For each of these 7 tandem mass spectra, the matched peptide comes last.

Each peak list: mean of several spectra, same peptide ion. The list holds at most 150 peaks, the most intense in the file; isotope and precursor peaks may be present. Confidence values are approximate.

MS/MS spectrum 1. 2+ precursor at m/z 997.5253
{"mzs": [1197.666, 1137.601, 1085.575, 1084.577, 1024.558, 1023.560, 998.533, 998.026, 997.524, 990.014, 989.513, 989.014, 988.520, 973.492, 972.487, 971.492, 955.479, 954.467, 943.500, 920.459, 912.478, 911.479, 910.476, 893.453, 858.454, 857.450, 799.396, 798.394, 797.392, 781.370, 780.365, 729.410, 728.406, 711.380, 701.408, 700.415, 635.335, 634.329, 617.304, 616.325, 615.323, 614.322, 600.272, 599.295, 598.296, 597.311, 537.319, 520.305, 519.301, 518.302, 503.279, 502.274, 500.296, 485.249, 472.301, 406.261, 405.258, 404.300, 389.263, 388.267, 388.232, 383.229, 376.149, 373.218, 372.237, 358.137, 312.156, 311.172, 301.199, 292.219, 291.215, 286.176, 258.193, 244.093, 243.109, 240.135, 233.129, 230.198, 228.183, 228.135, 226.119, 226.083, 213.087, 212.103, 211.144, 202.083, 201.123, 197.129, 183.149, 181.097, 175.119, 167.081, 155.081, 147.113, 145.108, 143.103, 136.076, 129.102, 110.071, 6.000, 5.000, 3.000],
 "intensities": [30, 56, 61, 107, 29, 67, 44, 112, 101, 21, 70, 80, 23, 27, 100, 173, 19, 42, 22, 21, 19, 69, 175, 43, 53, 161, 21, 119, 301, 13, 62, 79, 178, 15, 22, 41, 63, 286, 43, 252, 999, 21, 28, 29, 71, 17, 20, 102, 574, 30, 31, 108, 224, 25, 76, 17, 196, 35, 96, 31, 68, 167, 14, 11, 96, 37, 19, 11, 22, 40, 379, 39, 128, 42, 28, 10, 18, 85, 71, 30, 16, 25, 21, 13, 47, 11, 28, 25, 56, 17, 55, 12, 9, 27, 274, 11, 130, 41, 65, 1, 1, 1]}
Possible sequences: {"[iTRAQ4plex]-LNQDIENLLYDNNK[iTRAQ4plex]": "99%"}
Annotation:
* 291.215 = y1 +K[iTRAQ4plex]
* 405.258 = y2 +N
* 519.301 = y3 +N
* 634.329 = y4 +D
* 797.392 = y5 +Y
* 910.476 = y6 +L
* 1023.560 = y7 +L
* 1137.601 = y8 +N
* 258.193 = b1 +[iTRAQ4plex]-L
* 372.237 = b2 +N
* 500.296 = b3 +Q
* 615.323 = b4 +D
* 728.406 = b5 +I
* 857.450 = b6 +E
* 971.492 = b7 +N
* 1084.577 = b8 +L
* 1197.666 = b9 +L
* 388.232 = y2-NH3
* 502.274 = y3-NH3
* 616.325 = y4-H2O
* 617.304 = y4-NH3
* 780.365 = y5-NH3
* 893.453 = y6-NH3
* 597.311 = b4-H2O
* 598.296 = b4-NH3
* 711.380 = b5-NH3
* 954.467 = b7-NH3
* 230.198 = a1
* 472.301 = a3
* 700.415 = a5
* 943.500 = a7
* 988.520 = p-H2O++
* 989.014 = p-NH3++
* 997.524 = p++
* 228.135 = int NL
* 243.109 = int NQ
* 244.093 = int QD
* 358.137 = int NQD
* 136.076 = immonium Y
* 145.108 = cleaved tag
* 292.219 = y1 isotope
* 406.261 = y2 isotope
* 503.279 = y3-NH3 isotope
* 520.305 = y3 isotope
* 599.295 = b4-NH3 isotope
* 635.335 = y4 isotope
* 701.408 = a5 isotope
* 729.410 = b5 isotope
* 781.370 = y5-NH3 isotope
* 798.394 = y5 isotope
* 799.396 = y5 2nd isotope
* 858.454 = b6 isotope
* 911.479 = y6 isotope
* 912.478 = y6 2nd isotope
* 955.479 = b7-NH3 isotope
* 972.487 = b7 isotope
* 973.492 = b7 2nd isotope
* 989.513 = p-NH3++ isotope
* 990.014 = p-NH3++ 2nd isotope
* 998.026 = p++ isotope
* 998.533 = p++ 2nd isotope
* 1024.558 = y7 isotope
* 1085.575 = b8 isotope

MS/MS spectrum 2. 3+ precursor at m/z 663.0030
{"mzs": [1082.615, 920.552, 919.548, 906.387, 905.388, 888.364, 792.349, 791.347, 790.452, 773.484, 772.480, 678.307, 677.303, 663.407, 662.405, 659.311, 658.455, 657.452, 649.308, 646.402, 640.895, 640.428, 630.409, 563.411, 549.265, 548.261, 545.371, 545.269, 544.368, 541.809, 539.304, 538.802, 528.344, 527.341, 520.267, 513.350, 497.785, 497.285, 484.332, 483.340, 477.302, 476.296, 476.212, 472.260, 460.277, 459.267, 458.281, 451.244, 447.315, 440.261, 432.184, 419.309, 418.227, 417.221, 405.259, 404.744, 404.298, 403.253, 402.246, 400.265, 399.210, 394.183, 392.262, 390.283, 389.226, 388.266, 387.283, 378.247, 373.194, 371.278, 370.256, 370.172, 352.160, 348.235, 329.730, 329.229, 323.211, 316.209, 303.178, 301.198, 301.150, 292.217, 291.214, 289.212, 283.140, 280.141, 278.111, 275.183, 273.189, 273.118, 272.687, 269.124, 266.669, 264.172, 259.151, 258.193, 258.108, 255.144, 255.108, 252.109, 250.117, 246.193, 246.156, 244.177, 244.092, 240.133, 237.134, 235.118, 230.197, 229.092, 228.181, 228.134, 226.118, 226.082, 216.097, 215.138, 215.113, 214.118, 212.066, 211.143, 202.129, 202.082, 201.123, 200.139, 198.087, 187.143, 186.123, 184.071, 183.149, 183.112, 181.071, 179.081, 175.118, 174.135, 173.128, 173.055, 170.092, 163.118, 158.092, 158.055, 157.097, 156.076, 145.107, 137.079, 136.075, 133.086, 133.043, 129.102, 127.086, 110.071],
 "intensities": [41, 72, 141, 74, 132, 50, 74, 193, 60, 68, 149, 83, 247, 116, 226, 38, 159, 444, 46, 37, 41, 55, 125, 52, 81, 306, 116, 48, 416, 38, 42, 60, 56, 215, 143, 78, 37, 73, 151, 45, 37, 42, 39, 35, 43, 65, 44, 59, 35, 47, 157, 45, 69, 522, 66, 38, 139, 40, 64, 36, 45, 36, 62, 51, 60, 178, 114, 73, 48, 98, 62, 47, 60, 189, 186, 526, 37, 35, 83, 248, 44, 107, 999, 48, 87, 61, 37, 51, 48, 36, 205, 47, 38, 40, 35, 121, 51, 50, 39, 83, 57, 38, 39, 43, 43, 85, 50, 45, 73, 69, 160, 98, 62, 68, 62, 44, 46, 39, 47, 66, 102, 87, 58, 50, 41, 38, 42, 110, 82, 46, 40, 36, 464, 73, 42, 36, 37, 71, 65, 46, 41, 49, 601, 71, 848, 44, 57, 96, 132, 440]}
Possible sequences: {"[iTRAQ4plex]-GTNMENNYFDIPK[iTRAQ4plex]R": "99%"}
Annotation:
* 175.118 = y1 +R
* 447.315 = y2 +K[iTRAQ4plex]
* 544.368 = y3 +P
* 272.687 = y3++
* 657.452 = y4 +I
* 329.229 = y4++
* 772.480 = y5 +D
* 919.548 = y6 +F
* 460.277 = y6++
* 1082.615 = y7 +Y
* 541.809 = y7++
* 202.129 = b1 +[iTRAQ4plex]-G
* 303.178 = b2 +T
* 417.221 = b3 +N
* 548.261 = b4 +M
* 677.303 = b5 +E
* 791.347 = b6 +N
* 905.388 = b7 +N
* 158.092 = y1-NH3
* 527.341 = y3-NH3
* 264.172 = y3-NH3++
* 640.428 = y4-NH3
* 399.210 = b3-H2O
* 888.364 = b7-NH3
* 174.135 = a1
* 275.183 = a2
* 389.226 = a3
* 520.267 = a4
* 649.308 = a5
* 183.149 = int IP-CO
* 198.087 = int TN-H2O
* 211.143 = int IP
* 216.097 = int TN
* 226.082 = int EN-H2O
* 229.092 = int NN
* 244.092 = int EN
* 250.117 = int NY-CO
* 278.111 = int NY
* 370.256 = int PK[iTRAQ4plex]
* 483.340 = int IPK[iTRAQ4plex]
* 136.075 = immonium Y
* 145.107 = cleaved tag
* 137.079 = immonium Y isotope
* 273.189 = y3++ isotope
* 329.730 = y4++ isotope
* 418.227 = b3 isotope
* 528.344 = y3-NH3 isotope
* 545.371 = y3 isotope
* 549.265 = b4 isotope
* 658.455 = y4 isotope
* 678.307 = b5 isotope
* 773.484 = y5 isotope
* 792.349 = b6 isotope
* 906.387 = b7 isotope
* 920.552 = y6 isotope

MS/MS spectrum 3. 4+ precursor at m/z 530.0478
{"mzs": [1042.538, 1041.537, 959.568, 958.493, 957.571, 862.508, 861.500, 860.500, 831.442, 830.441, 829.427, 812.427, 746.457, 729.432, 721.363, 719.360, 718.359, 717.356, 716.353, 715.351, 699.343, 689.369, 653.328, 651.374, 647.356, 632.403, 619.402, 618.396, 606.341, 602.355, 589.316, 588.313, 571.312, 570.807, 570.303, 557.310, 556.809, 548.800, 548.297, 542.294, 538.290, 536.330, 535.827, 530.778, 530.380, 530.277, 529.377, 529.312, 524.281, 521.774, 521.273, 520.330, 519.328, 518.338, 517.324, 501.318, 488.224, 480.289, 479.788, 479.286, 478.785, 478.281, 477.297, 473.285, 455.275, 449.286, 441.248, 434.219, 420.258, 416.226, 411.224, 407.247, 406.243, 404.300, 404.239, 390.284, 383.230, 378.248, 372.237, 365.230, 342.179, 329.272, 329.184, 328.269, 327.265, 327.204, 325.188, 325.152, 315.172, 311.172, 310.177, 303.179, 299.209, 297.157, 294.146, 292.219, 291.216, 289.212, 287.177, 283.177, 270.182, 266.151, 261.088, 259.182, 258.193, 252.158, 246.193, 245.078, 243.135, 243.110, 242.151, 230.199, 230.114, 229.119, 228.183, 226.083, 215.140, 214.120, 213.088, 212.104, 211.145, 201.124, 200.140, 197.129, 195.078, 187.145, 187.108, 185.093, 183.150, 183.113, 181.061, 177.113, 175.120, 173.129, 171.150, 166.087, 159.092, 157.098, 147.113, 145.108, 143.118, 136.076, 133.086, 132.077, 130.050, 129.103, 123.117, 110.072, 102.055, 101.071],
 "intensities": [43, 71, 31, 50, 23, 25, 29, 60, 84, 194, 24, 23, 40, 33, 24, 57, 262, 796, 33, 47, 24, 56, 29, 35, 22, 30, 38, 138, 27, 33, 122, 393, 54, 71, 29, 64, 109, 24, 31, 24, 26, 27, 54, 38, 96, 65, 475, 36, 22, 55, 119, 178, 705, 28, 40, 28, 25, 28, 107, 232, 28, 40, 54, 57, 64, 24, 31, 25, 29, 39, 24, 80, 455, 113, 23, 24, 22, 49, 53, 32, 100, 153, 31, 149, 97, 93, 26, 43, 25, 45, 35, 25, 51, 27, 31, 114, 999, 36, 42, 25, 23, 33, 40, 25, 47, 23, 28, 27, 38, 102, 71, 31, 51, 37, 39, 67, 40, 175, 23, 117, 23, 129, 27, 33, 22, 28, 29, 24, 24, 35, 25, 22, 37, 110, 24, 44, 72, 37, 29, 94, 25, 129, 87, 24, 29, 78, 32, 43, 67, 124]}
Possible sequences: {"[iTRAQ4plex]-LNTDEIQTVVNQVIDK[iTRAQ4plex]": "99%"}
Annotation:
* 291.216 = y1 +K[iTRAQ4plex]
* 406.243 = y2 +D
* 519.328 = y3 +I
* 618.396 = y4 +V
* 746.457 = y5 +Q
* 860.500 = y6 +N
* 959.568 = y7 +V
* 258.193 = b1 +[iTRAQ4plex]-L
* 372.237 = b2 +N
* 473.285 = b3 +T
* 588.313 = b4 +D
* 717.356 = b5 +E
* 830.441 = b6 +I
* 958.493 = b7 +Q
* 501.318 = y3-H2O
* 729.432 = y5-NH3
* 455.275 = b3-H2O
* 570.303 = b4-H2O
* 699.343 = b5-H2O
* 812.427 = b6-H2O
* 1041.537 = b8-H2O
* 230.199 = a1
* 689.369 = a5
* 173.129 = int TV-CO
* 183.113 = int TV-H2O
* 201.124 = int TV
* 212.104 = int QT-H2O
* 214.120 = int VN
* 215.140 = int EI-CO
* 229.119 = int ID
* 230.114 = int QT
* 242.151 = int IQ
* 243.110 = int NQ
* 243.135 = int EI
* 245.078 = int DE
* 311.172 = int QTV-H2O
* 329.184 = int QTV
* 342.179 = int VNQ
* 441.248 = int VVNQ
* 101.071 = immonium Q
* 102.055 = immonium E
* 145.108 = cleaved tag
* 292.219 = y1 isotope
* 407.247 = y2 isotope
* 520.330 = y3 isotope
* 589.316 = b4 isotope
* 619.402 = y4 isotope
* 718.359 = b5 isotope
* 719.360 = b5 2nd isotope
* 831.442 = b6 isotope
* 861.500 = y6 isotope
* 862.508 = y6 2nd isotope
* 1042.538 = b8-H2O isotope

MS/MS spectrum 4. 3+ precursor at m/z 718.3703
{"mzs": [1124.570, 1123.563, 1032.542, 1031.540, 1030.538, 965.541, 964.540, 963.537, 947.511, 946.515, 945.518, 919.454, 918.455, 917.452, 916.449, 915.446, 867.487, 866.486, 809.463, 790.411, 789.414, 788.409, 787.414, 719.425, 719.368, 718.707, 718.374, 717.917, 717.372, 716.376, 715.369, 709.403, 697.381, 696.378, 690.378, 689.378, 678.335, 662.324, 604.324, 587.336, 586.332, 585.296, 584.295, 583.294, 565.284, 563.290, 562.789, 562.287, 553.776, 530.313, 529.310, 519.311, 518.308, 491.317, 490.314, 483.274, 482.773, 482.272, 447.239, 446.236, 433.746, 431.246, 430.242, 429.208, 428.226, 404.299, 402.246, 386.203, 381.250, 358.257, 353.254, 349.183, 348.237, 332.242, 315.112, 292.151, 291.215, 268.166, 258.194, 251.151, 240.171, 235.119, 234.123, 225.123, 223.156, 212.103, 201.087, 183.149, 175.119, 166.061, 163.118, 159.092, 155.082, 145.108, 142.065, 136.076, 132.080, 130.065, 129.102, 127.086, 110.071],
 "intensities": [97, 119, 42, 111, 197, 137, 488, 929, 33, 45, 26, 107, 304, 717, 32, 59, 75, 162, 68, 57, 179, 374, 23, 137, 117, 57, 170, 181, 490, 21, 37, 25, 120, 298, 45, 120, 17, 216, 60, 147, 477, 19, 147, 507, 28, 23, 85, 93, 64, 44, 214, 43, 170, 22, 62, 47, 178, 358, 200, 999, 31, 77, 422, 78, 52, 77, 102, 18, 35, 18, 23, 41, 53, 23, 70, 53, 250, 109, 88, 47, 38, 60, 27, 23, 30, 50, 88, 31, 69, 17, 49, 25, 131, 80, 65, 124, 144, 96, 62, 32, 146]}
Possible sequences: {"[iTRAQ4plex]-LGDVGMAELC[Carbamidomethyl]PGLLHPSSR": "99%"}
Annotation:
* 175.119 = y1 +R
* 349.183 = y3 +SS
* 446.236 = y4 +P
* 583.294 = y5 +H
* 292.151 = y5++
* 696.378 = y6 +L
* 809.463 = y7 +L
* 866.486 = y8 +G
* 433.746 = y8++
* 963.537 = y9 +P
* 482.272 = y9++
* 1123.563 = y10 +C[Carbamidomethyl]
* 562.287 = y10++
* 258.194 = b1 +[iTRAQ4plex]-L
* 430.242 = b3 +GD
* 529.310 = b4 +V
* 586.332 = b5 +G
* 788.409 = b7 +MA
* 917.452 = b8 +E
* 1030.538 = b9 +L
* 428.226 = y4-H2O
* 429.208 = y4-NH3
* 565.284 = y5-H2O
* 945.518 = y9-H2O
* 553.776 = y10-NH3++
* 402.246 = a3
* 718.374 = p+++
* 127.086 = int PG-CO
* 155.082 = int PG
* 201.087 = int AE
* 223.156 = int LH-CO
* 235.119 = int HP
* 251.151 = int LH
* 268.166 = int PGL
* 315.112 = int C[Carbamidomethyl]PG
* 381.250 = int PGLL
* 518.308 = int PGLLH
* 110.071 = immonium H
* 145.108 = cleaved tag
* 431.246 = b3 isotope
* 447.239 = y4 isotope
* 482.773 = y9++ isotope
* 483.274 = y9++ 2nd isotope
* 519.311 = int PGLLH isotope
* 530.313 = b4 isotope
* 562.789 = y10++ isotope
* 563.290 = y10++ 2nd isotope
* 584.295 = y5 isotope
* 585.296 = y5 2nd isotope
* 587.336 = b5 isotope
* 697.381 = y6 isotope
* 718.707 = p+++ isotope
* 789.414 = b7 isotope
* 790.411 = b7 2nd isotope
* 867.487 = y8 isotope
* 918.455 = b8 isotope
* 919.454 = b8 2nd isotope
* 964.540 = y9 isotope
* 965.541 = y9 2nd isotope
* 1031.540 = b9 isotope
* 1032.542 = b9 2nd isotope
* 1124.570 = y10 isotope

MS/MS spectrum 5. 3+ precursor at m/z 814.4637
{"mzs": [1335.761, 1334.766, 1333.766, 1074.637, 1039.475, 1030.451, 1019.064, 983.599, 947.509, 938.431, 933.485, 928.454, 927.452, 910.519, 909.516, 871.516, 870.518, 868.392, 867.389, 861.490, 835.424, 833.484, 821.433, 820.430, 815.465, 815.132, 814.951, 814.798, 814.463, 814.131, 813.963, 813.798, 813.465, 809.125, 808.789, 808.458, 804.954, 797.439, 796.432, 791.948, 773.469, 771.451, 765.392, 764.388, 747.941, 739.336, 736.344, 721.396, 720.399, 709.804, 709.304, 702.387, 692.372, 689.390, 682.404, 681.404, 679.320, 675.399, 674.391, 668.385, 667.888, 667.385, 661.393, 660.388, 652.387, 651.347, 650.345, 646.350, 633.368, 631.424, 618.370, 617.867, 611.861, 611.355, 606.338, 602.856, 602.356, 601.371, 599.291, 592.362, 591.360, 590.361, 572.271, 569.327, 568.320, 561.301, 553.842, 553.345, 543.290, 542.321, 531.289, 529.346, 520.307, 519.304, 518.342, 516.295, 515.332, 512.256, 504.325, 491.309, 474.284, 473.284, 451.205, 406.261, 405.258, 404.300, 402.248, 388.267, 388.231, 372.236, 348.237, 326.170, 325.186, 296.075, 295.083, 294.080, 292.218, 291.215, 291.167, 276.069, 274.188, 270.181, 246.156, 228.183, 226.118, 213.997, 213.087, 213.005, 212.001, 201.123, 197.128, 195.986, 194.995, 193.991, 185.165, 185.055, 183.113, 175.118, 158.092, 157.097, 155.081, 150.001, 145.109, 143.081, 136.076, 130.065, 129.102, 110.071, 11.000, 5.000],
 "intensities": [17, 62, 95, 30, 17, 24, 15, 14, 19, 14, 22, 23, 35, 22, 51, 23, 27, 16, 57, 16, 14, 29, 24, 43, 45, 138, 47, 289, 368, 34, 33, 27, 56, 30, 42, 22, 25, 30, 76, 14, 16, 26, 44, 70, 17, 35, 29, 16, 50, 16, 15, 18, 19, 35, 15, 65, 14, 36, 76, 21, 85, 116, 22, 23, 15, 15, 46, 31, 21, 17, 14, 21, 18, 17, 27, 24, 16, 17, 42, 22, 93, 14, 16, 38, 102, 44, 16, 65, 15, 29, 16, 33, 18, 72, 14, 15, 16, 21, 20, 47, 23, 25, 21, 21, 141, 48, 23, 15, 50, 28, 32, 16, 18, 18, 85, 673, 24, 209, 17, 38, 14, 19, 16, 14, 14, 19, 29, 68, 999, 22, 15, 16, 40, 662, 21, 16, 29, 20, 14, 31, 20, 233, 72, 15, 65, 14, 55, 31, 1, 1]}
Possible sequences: {"[iTRAQ4plex]-LFSNNNLFLEK[iTRAQ4plex]LESVNK[iTRAQ4plex]": "99%"}
Annotation:
* 291.215 = y1 +K[iTRAQ4plex]
* 504.325 = y3 +VN
* 591.360 = y4 +S
* 833.484 = y6 +LE
* 553.345 = y7++ +K[iTRAQ4plex]
* 617.867 = y8++ +E
* 747.941 = y10++ +FL
* 405.258 = b2 +[iTRAQ4plex]-LF
* 606.338 = b4 +SN
* 947.509 = b7 +NNL
* 804.954 = b11++
* 861.490 = b12++ +L
* 1019.064 = b15++ +ESV
* 274.188 = y1-NH3
* 388.231 = y2-NH3
* 909.516 = y13-H2O++
* 796.432 = b11-NH3++
* 808.458 = p-H2O+++
* 808.789 = p-NH3+++
* 814.463 = p+++
* 145.109 = cleaved tag
* 292.218 = y1 isotope
* 406.261 = b2 isotope
* 553.842 = y7++ isotope
* 592.362 = y4 isotope
* 618.370 = y8++ isotope
* 809.125 = p-NH3+++ isotope
* 814.798 = p+++ isotope
* 815.132 = p+++ 2nd isotope
* 815.465 = p+++ 3rd isotope

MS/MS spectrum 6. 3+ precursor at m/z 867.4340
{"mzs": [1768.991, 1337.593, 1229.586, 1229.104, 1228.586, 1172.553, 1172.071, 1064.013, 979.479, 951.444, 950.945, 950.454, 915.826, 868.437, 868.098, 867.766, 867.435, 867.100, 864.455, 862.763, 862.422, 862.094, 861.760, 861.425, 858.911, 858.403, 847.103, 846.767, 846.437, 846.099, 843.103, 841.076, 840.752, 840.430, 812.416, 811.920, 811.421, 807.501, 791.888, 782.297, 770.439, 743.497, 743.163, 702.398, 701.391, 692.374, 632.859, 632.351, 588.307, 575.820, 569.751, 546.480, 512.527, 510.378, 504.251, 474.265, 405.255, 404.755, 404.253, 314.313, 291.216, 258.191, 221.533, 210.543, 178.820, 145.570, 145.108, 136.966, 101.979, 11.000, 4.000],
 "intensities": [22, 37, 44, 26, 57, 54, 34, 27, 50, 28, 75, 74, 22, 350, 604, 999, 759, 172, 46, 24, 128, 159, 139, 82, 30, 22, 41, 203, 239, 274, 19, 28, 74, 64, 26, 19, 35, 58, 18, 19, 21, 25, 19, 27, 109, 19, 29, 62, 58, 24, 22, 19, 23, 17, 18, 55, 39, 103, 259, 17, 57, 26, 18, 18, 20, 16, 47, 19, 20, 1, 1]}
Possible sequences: {"[iTRAQ4plex]-ITDNIYDNEDLNNDPM[Oxidation]K[iTRAQ4plex]K[iTRAQ4plex]": "99%"}
Annotation:
* 291.216 = y1 +K[iTRAQ4plex]
* 807.501 = y4 +PM[Oxidation]K[iTRAQ4plex]
* 404.253 = y4++
* 575.820 = y7++ +NND
* 632.351 = y8++ +L
* 811.421 = y11++ +NED
* 950.454 = y13++ +YD
* 1064.013 = y15++ +NI
* 1172.071 = y17++ +TD
* 258.191 = b1 +[iTRAQ4plex]-I
* 474.265 = b3 +TD
* 588.307 = b4 +N
* 701.391 = b5 +I
* 864.455 = b6 +Y
* 979.479 = b7 +D
* 1337.593 = b10 +NED
* 743.497 = y4-CH4SO
* 846.099 = p-CH4SO+++
* 861.425 = p-H2O+++
* 867.435 = p+++
* 145.108 = cleaved tag
* 404.755 = y4++ isotope
* 405.255 = y4++ 2nd isotope
* 632.859 = y8++ isotope
* 702.398 = b5 isotope
* 811.920 = y11++ isotope
* 812.416 = y11++ 2nd isotope
* 846.437 = p-CH4SO+++ isotope
* 846.767 = p-CH4SO+++ 2nd isotope
* 847.103 = p-CH4SO+++ 3rd isotope
* 861.760 = p-H2O+++ isotope
* 862.094 = p-H2O+++ 2nd isotope
* 862.422 = p-H2O+++ 3rd isotope
* 867.766 = p+++ isotope
* 868.098 = p+++ 2nd isotope
* 868.437 = p+++ 3rd isotope
* 950.945 = y13++ isotope
* 951.444 = y13++ 2nd isotope

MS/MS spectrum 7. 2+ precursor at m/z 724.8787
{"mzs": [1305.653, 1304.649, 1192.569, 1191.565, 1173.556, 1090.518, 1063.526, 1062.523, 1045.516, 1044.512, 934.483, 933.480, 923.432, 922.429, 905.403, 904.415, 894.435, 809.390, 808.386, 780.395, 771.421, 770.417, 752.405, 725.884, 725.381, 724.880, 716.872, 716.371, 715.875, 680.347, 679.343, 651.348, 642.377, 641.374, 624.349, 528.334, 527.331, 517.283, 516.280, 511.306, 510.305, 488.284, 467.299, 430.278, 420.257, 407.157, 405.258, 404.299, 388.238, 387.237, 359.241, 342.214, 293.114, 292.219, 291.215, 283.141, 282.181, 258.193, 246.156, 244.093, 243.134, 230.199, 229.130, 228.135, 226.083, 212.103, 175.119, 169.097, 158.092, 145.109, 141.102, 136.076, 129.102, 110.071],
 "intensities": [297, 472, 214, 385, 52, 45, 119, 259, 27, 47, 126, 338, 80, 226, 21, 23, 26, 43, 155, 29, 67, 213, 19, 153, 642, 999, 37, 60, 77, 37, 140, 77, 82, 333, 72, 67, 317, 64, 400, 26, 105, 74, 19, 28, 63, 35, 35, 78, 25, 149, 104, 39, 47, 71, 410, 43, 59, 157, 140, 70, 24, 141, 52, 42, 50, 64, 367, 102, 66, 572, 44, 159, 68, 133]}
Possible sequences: {"[iTRAQ4plex]-LEEYENPAIAR": "99%"}
Annotation:
* 175.119 = y1 +R
* 246.156 = y2 +A
* 359.241 = y3 +I
* 430.278 = y4 +A
* 527.331 = y5 +P
* 641.374 = y6 +N
* 770.417 = y7 +E
* 933.480 = y8 +Y
* 1062.523 = y9 +E
* 1191.565 = y10 +E
* 258.193 = b1 +[iTRAQ4plex]-L
* 387.237 = b2 +E
* 516.280 = b3 +E
* 679.343 = b4 +Y
* 808.386 = b5 +E
* 922.429 = b6 +N
* 1090.518 = b8 +PA
* 158.092 = y1-NH3
* 229.130 = y2-NH3
* 342.214 = y3-NH3
* 510.305 = y5-NH3
* 624.349 = y6-NH3
* 752.405 = y7-H2O
* 1044.512 = y9-H2O
* 1173.556 = y10-H2O
* 904.415 = b6-H2O
* 905.403 = b6-NH3
* 230.199 = a1
* 488.284 = a3
* 651.348 = a4
* 780.395 = a5
* 894.435 = a6
* 715.875 = p-H2O++
* 724.880 = p++
* 141.102 = int PA-CO
* 169.097 = int PA
* 212.103 = int NP
* 226.083 = int EN-H2O
* 244.093 = int EN
* 282.181 = int PAI
* 283.141 = int NPA
* 293.114 = int EY
* 407.157 = int YEN
* 136.076 = immonium Y
* 145.109 = cleaved tag
* 388.238 = b2 isotope
* 511.306 = y5-NH3 isotope
* 517.283 = b3 isotope
* 528.334 = y5 isotope
* 642.377 = y6 isotope
* 680.347 = b4 isotope
* 716.371 = p-H2O++ isotope
* 716.872 = p-H2O++ 2nd isotope
* 725.381 = p++ isotope
* 725.884 = p++ 2nd isotope
* 771.421 = y7 isotope
* 809.390 = b5 isotope
* 923.432 = b6 isotope
* 934.483 = y8 isotope
* 1045.516 = y9-H2O isotope
* 1063.526 = y9 isotope
* 1192.569 = y10 isotope

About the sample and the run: The biological material was derived from Plasmodium falciparum. The spectra were recorded with HCD fragmentation.